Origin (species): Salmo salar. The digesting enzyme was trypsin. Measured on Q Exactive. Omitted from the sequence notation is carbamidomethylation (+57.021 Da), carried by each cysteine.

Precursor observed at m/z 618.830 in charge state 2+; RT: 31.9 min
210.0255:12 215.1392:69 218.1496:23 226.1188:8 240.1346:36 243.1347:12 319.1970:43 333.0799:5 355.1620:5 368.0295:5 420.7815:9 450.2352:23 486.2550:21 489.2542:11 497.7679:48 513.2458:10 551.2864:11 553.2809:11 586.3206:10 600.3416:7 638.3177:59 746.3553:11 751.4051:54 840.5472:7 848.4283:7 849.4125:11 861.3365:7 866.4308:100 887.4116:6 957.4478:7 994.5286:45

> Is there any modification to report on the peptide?
No.

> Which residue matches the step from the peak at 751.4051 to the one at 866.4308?
The distance between the peaks is 115.0257, which fits the residue mass of aspartate (D), 115.0269.

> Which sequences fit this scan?
LEKDLSTMTAK
Confidence: 0.99

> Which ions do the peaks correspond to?
218.15: y2+ +AK
319.20: y3+ +T
450.24: y4+ +M
551.29: y5+ +T
638.32: y6+ +S
751.41: y7+ +L
866.43: y8+ +D
994.53: y9+ +K
497.77: y9++
243.13: b2+ +LE
486.26: b4+ +KD
848.43: y8-H2O+
849.41: y8-NH3+
489.25: y9-NH3++
553.28: y10-H2O++
215.14: a2+

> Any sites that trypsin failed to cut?
n = 1; after K3.

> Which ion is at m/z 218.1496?
Peak at m/z 218.1496, assigned y2+: the last 2 residues (AK), charge 1+.

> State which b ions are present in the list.
b2 and b4.

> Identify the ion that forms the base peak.
m/z 866.4308 is identified as y8+, representing the last 8 residues (DLSTMTAK), charge 1+.